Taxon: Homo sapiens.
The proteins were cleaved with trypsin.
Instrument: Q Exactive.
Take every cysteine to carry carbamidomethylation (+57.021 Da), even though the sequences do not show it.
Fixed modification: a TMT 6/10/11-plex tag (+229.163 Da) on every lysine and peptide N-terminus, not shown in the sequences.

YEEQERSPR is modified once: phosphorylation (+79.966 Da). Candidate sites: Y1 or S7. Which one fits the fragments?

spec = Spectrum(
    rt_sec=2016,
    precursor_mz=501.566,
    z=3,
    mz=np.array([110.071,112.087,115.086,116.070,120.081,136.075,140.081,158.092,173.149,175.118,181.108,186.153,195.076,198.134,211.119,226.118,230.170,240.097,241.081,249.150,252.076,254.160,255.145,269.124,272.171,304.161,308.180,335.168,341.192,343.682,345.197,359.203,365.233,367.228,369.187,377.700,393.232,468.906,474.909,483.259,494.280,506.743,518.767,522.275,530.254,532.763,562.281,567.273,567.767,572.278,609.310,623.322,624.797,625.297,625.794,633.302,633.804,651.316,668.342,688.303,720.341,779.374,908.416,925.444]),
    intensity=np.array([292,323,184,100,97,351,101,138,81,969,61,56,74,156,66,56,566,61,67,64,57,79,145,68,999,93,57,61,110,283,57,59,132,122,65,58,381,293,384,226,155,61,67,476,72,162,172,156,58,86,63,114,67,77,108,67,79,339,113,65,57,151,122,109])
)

b1 at 393.232, b2 at 522.275 and b3 at 651.316: consistent with S7, not with Y1. Site = S7; peptide = YEEQERS[+79.9663]PR.

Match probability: 99%
Fragment assignments:
| m/z | ion |
|---|---|
| 175.118 | y1 |
| 272.171 | y2 |
| 393.232 | b1 |
| 522.275 | b2 |
| 651.316 | b3 |
| 779.374 | b4 |
| 908.416 | b5 |
| 532.763 | b6^2 |
| 158.092 | y1-17 |
| 254.160 | y2-18 |
| 255.145 | y2-17 |
| 341.192 | y3-98 |
| 249.150 | y4-98^2 |
| 377.700 | y6-98^2 |
| 506.743 | y8-98^2 |
| 633.302 | b3-18 |
| 567.273 | b7-98^2 |
| 365.233 | a1 |
| 494.280 | a2 |
| 623.322 | a3 |
| 468.906 | precursor-98^3 |
| 112.087 | R-17 immonium |
| 136.075 | Y immonium |
| 230.170 | intact tag |